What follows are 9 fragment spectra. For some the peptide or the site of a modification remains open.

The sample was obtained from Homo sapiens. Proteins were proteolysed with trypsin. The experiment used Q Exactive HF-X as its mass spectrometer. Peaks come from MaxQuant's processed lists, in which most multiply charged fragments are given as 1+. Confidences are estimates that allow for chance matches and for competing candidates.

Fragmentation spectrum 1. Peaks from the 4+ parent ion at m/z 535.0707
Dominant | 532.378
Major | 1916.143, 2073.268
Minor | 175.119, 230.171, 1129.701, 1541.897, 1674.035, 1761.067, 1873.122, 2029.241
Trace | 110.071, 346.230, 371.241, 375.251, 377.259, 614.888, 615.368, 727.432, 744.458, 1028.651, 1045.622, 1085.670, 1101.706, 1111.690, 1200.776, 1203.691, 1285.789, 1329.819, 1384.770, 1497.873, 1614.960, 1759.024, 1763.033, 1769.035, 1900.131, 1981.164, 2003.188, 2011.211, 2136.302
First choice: [+229.1629]-M[+15.9949]SLK[+229.1629]GTTVTPDK[+229.1629]R
Assignment confidence: 99%
Neutral mass: 2136.254 Da
Fragment assignments:
m/z 175.119: y1
m/z 230.171: cleaved tag
m/z 532.378: y2
m/z 727.432: y4-NH3
m/z 744.458: y4
m/z 1028.651: b6-CH4SO
m/z 1045.622: y7
m/z 1129.701: b7-CH4SO
m/z 1203.691: y9
m/z 1329.819: b9-CH4SO
m/z 1541.897: b11-CH4SO
m/z 1674.035: y11
m/z 1761.067: y12

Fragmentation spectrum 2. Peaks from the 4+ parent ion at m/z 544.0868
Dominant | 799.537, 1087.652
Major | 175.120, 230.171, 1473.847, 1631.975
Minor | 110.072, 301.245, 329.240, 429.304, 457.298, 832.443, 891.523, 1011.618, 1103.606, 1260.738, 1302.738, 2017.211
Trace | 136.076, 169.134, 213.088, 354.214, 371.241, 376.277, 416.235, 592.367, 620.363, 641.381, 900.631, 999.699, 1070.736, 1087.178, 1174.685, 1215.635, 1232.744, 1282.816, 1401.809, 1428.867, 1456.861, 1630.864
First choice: [+229.1629]-VK[+229.1629]LTVAPDGSQSK[+229.1629]R
Assignment confidence: 90%
Neutral mass: 2172.318 Da
Fragment assignments:
m/z 175.120: y1
m/z 230.171: cleaved tag
m/z 301.245: a1
m/z 329.240: b1
m/z 891.523: y6
m/z 900.631: b4
m/z 999.699: b5
m/z 1070.736: b6
m/z 1103.606: y8
m/z 1282.816: b8

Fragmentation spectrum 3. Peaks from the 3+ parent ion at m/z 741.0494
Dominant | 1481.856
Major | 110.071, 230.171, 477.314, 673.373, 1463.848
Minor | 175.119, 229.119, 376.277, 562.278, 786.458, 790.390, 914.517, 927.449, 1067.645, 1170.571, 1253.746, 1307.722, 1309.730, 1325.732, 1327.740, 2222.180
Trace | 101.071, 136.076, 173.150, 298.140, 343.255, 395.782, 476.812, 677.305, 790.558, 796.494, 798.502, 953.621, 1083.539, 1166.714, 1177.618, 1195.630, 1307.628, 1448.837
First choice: [+229.1629]-LSQDLQHSGVHLDC[+57.0215]GGLR
Assignment confidence: 99%
Neutral mass: 2220.126 Da
Fragment assignments:
m/z 101.071: immonium Q
m/z 110.071: immonium H
m/z 175.119: y1
m/z 230.171: cleaved tag
m/z 343.255: b1
m/z 562.278: y5
m/z 673.373: b4
m/z 677.305: y6
m/z 786.458: b5
m/z 790.390: y7
m/z 914.517: b6
m/z 927.449: y8
m/z 1083.539: y10
m/z 1170.571: y11
m/z 1177.618: b9-H2O
m/z 1195.630: b9
m/z 1307.628: y12

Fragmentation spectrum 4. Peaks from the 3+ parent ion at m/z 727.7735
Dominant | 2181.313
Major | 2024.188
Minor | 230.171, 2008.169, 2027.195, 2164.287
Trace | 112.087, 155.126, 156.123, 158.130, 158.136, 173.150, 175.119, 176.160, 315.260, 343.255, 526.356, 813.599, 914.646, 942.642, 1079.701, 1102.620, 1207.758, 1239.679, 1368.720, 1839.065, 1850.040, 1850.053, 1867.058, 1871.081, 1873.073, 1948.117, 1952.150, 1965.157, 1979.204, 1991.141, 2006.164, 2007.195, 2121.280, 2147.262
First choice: [+229.1629]-LLK[+229.1629]EHQAK[+229.1629]QNER
Assignment confidence: 90%
Neutral mass: 2180.299 Da
Fragment assignments:
m/z 112.087: immonium R-NH3
m/z 175.119: y1
m/z 230.171: cleaved tag
m/z 315.260: a1
m/z 343.255: b1
m/z 813.599: b3
m/z 914.646: a4
m/z 942.642: b4
m/z 1079.701: b5
m/z 1102.620: y7
m/z 1207.758: b6
m/z 1239.679: y8
m/z 1368.720: y9
m/z 1839.065: y11
m/z 1979.204: a11
m/z 2007.195: b11
m/z 2181.313: precursor

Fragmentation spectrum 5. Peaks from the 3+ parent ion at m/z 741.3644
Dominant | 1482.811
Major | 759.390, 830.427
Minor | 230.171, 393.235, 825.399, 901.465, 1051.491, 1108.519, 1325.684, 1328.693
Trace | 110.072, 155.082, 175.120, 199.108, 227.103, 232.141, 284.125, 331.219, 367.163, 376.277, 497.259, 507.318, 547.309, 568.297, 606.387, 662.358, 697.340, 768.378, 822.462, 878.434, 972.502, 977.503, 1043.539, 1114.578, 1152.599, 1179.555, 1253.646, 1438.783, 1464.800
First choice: [+229.1629]-YPGPDAAAAAGPEGAEAGAHGR
Assignment confidence: 99%
Neutral mass: 2221.071 Da
Fragment assignments:
m/z 110.072: immonium H
m/z 155.082: int. PG
m/z 175.120: y1
m/z 199.108: int. PE-CO
m/z 227.103: int. PE
m/z 230.171: cleaved tag
m/z 232.141: y2
m/z 284.125: int. PDA
m/z 367.163: int. PGPD
m/z 393.235: b1
m/z 497.259: y5
m/z 547.309: b3
m/z 568.297: y6
m/z 697.340: y7
m/z 759.390: b5
m/z 768.378: y8
m/z 825.399: y9
m/z 830.427: b6
m/z 901.465: b7
m/z 972.502: b8
m/z 1043.539: b9
m/z 1051.491: y11
m/z 1108.519: y12
m/z 1114.578: b10
m/z 1179.555: y13

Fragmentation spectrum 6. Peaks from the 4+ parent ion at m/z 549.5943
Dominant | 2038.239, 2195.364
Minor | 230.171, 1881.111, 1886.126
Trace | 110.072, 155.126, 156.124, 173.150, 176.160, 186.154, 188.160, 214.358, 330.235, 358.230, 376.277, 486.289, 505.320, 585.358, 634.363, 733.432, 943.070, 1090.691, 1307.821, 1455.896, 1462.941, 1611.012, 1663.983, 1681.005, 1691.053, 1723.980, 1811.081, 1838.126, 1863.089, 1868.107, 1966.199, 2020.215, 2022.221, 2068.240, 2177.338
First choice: [+229.1629]-QQVYK[+229.1629]K[+229.1629]VEEK[+229.1629]
Assignment confidence: 90%
Neutral mass: 2194.348 Da
Fragment assignments:
m/z 230.171: cleaved tag
m/z 330.235: a1
m/z 358.230: b1
m/z 376.277: y1
m/z 486.289: b2
m/z 505.320: y2
m/z 585.358: b3
m/z 634.363: y3
m/z 733.432: y4
m/z 1090.691: y5
m/z 1462.941: b6
m/z 1611.012: y7
m/z 1691.053: b8
m/z 1838.126: y9
m/z 2195.364: precursor

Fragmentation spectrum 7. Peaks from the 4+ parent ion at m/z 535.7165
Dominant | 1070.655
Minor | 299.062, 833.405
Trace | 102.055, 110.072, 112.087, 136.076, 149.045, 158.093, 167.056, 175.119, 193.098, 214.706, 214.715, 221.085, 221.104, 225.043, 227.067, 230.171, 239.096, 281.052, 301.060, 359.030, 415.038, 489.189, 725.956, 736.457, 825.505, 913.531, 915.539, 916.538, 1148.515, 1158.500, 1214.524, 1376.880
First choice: [+42.0106]-SNGYEDHM[+15.9949]AEDC[+57.0215]RGDIGR
Assignment confidence: 60%
Neutral mass: 2138.837 Da
Fragment assignments:
m/z 102.055: a1
m/z 110.072: immonium H
m/z 112.087: immonium R-NH3
m/z 136.076: immonium Y
m/z 158.093: y1-NH3
m/z 175.119: y1
m/z 227.067: b2-NH3
m/z 833.405: y7
m/z 1148.515: y10

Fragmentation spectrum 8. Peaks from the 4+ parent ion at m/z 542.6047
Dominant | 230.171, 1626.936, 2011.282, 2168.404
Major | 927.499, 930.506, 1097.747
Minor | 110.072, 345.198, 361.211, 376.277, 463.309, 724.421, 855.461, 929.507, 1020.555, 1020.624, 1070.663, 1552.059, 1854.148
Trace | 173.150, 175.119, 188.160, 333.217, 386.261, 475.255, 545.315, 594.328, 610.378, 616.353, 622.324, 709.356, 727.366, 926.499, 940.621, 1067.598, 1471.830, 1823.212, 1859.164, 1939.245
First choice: [+229.1629]-DISAPK[+229.1629]PGPLK[+229.1629]K[+229.1629]
Assignment confidence: 90%
Neutral mass: 2166.390 Da
Fragment assignments:
m/z 230.171: cleaved tag
m/z 345.198: b1
m/z 376.277: y1
m/z 545.315: b3
m/z 616.353: b4
m/z 1070.663: b6
m/z 1097.747: y6
m/z 1552.059: y8
m/z 1823.212: y11

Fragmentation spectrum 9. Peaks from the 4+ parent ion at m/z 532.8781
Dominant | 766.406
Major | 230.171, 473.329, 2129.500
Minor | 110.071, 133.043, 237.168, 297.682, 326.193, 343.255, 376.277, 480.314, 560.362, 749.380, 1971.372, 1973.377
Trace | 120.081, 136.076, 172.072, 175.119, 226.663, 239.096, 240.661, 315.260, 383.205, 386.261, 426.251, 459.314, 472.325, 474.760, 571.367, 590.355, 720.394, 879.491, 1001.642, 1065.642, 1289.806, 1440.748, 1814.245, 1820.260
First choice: [+229.1629]-IQK[+229.1629]K[+229.1629]PIK[+229.1629]K[+229.1629]
Assignment confidence: 90%
Neutral mass: 2127.483 Da
Fragment assignments:
m/z 230.171: cleaved tag
m/z 315.260: a1
m/z 343.255: b1
m/z 376.277: y1